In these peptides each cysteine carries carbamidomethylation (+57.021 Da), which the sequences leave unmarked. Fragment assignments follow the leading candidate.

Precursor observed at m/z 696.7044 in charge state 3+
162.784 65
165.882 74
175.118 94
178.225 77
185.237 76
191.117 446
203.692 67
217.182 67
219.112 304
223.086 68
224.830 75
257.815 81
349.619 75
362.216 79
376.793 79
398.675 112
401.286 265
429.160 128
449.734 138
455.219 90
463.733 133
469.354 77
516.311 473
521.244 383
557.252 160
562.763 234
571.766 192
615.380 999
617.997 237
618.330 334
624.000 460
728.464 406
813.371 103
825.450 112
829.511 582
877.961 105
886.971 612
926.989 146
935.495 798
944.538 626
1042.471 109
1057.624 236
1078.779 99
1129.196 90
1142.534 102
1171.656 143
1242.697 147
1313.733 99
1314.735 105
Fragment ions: y_1 +R at 175.118; y_3 +LL at 401.286; y_4 +D at 516.311; y_5 +V at 615.380; y_6 +I at 728.464; y_7 +T at 829.511; y_8 +D at 944.538; y_9 +L at 1057.624; y_10 +N at 1171.656; y_11 +A at 1242.697; y_12 +A at 1313.733; y_16++ at 886.971; y_17++ +P at 935.495; y_17+++ at 624.000; b_2 +FA at 219.112; y_16-H2O++ at 877.961; y_17-NH3++ at 926.989; a_2 at 191.117; internal PSED at 429.160; internal PSEDK at 557.252; y_12 M+1 at 1314.735
Matches: {"FAPSEDKAANLDTIVDLLR": "99%"}
Mods: none
Calculated mass: 2087.0899 Da
Mass error: +0.7 ppm
Bond coverage: 13 of 18
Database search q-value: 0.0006
Source protein: Nitrilase/cyanide hydratase and apolipoprotein N-acyltransferase (MSMEG_3347, A0QXL6)
Position in protein: 10-28
Taxon: Mycolicibacterium smegmatis
Measured neutral mass: 2087.091 Da
Order not shown by the fragments: F1-A2, S4-K7

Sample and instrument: This sample is of Mycolicibacterium smegmatis origin. Proteolytic enzyme: trypsin. These are HCD spectra acquired on Orbitrap Fusion Lumos.